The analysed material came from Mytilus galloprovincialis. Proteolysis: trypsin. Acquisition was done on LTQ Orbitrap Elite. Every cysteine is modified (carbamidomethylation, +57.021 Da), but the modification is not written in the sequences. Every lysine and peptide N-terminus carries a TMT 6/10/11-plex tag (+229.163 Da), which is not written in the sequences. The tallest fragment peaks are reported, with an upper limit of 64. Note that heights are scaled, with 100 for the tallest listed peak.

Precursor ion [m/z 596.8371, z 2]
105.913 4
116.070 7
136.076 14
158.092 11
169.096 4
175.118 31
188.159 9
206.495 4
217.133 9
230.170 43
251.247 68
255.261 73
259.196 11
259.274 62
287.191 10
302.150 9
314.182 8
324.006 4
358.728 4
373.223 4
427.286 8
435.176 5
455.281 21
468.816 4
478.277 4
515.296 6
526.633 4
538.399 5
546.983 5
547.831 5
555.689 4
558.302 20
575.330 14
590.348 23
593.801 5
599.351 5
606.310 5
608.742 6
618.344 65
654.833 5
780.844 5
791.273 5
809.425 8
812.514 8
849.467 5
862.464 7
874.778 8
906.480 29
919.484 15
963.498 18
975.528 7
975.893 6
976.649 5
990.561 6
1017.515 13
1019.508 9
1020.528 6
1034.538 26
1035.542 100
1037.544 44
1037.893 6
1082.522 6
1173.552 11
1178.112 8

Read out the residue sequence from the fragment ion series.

Neutral precursor mass: 1191.660 Da, from m/z 596.8371 at charge 2+.

The y-ion series, read from the C-terminus, with a start of 19.018 (water plus a proton):
y1 175.118: +156.100 = R
y 478.277: +303.159 = perhaps F + R (order unknown)
y 575.330: +97.053 = P
y 809.425: +234.095 = perhaps A + Y, or F + S, or H + P (order unknown)
y 906.480: +97.055 = P
Beyond the last y ion, up to the whole peptide (MH+): 286.19 = G with the terminal +229.16

b ions in order from the N-terminus, measured from a proton (1.007):
b1 287.191: +286.184 = G with the terminal +229.16
b3 455.281: +168.090 = perhaps A + P (order unknown)
b4 618.344: +163.063 = Y
b6 862.464: +244.120 = perhaps F + P, or L/I + M (order unknown)
b7 919.484: +57.020 = G
Delta (MH+ - H2O - last b): 255.17 = perhaps R + V (order unknown)

Between the cleavages of b 455.281 and y 809.425, by the precursor mass: 71.03 = A
Between the cleavages of b 862.464 and y 478.277, by the precursor mass: 147.07 = F
Between the cleavages of b 919.484 and y 175.118, by the precursor mass: 99.07 = V

Result: GPAYPFGVR, 1191.660 Da (calculated).

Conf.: 0.99
Fragment assignments: Y immonium at 136.076, y1-NH3 at 158.092, y1 at 175.118, tag ion at 230.170, a1 at 259.196, b1 at 287.191, int PFG at 302.150, y3-NH3 at 314.182, a3 at 427.286, b3 at 455.281, y4 at 478.277, y5-NH3 at 558.302, y5 at 575.330, a4 at 590.348, b4 at 618.344, y7 at 809.425, b6 at 862.464, y8 at 906.480, b7 at 919.484